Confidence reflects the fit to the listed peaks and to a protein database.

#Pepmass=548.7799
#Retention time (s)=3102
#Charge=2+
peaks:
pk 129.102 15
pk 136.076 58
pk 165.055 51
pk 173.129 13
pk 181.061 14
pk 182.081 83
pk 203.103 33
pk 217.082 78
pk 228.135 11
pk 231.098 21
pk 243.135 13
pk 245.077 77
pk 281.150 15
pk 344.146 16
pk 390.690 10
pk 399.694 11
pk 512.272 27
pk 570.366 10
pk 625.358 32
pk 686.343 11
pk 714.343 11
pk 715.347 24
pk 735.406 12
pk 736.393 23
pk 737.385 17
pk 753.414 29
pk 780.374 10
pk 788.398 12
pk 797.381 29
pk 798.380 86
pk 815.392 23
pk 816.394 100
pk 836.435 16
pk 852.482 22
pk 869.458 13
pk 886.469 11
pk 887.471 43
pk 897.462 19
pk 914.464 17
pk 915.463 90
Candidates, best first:
  DEVQLKTTY (99%)
Modifications: none
Intensity explained: 43%
Bond coverage: 5 of 8
Protein: Palmitoyltransferase ZDHHC5 (ZDHHC5, Q9C0B5)
Observed mass: 1095.545 Da
Fragment annotation:
136.076  immonium Y
182.081  y1
203.103  int TT
217.082  a2
228.135  int VQ
245.077  b2
344.146  b3
512.272  y4
625.358  y5
735.406  y6-H2O
736.393  y6-NH3
753.414  y6
852.482  y7
897.462  b8-H2O

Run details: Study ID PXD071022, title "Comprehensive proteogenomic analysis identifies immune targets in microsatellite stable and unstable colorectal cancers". Sample species: Homo sapiens. Prep note: protease digestion skipped. Acquired on Orbitrap Ascend.